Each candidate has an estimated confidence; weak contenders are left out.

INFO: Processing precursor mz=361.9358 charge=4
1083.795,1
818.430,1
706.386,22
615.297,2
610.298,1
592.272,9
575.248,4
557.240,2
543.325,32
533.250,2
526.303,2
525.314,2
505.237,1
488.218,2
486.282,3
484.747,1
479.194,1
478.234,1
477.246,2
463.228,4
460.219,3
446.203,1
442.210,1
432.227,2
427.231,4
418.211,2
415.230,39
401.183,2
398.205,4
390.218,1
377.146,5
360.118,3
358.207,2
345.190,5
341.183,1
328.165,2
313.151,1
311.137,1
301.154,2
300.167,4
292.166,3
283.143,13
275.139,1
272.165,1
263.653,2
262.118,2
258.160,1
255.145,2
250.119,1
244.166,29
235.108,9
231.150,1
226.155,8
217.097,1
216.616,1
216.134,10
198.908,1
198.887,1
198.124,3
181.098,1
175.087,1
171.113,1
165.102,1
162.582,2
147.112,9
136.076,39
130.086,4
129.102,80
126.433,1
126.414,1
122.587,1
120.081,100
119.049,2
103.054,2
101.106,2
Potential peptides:
- SKFNDFYKGNPK - 99%
PTMs: none | Chemical formula: C67H97N17O19 | Precursor error: -0.4 ppm | Bonds covered: 9 of 11 | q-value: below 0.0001 | Organism: Sordaria macrospora | Measured neutral mass: 1443.714 Da | Order taken from the database: S1-K2, F3-N4
Ions assigned: imm K at 101.106; imm F at 120.081; y2++ at 122.587; y1-H2O at 129.102; y1-NH3 at 130.086; imm Y at 136.076; y1 at 147.112; b2-H2O at 198.124; b2 at 216.134; y2-H2O at 226.155; y2 at 244.166; int. FN at 262.118; y5-NH3++ at 263.653; y5++ at 272.165; int. FY-CO at 283.143; int. YK at 292.166; int. KGN at 300.167; int. FY at 311.137; y3-NH3 at 341.183; b3-H2O at 345.190; y3 at 358.207; int. FND at 377.146; y4-NH3 at 398.205; y4 at 415.230; y7++ at 427.231; b4-NH3 at 460.219; int. YKGN at 463.228; b4 at 477.246; y8++ at 484.747; int. KFND at 505.237; y5-NH3 at 526.303; y9-NH3++ at 533.250; y5 at 543.325; b5-NH3 at 575.248; b5 at 592.272; y10++ at 615.297; y6 at 706.386

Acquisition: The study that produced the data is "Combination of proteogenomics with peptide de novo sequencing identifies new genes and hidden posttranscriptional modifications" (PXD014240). Sample from Sordaria macrospora. Sample details: strain: R19027 (wild type); genotype: wild type; genome: PRJNA391581; material: mycelium; time: 7 days; medium: BMM liquid medium; method: trypsin digestion, pH 8. For digestion, trypsin was used.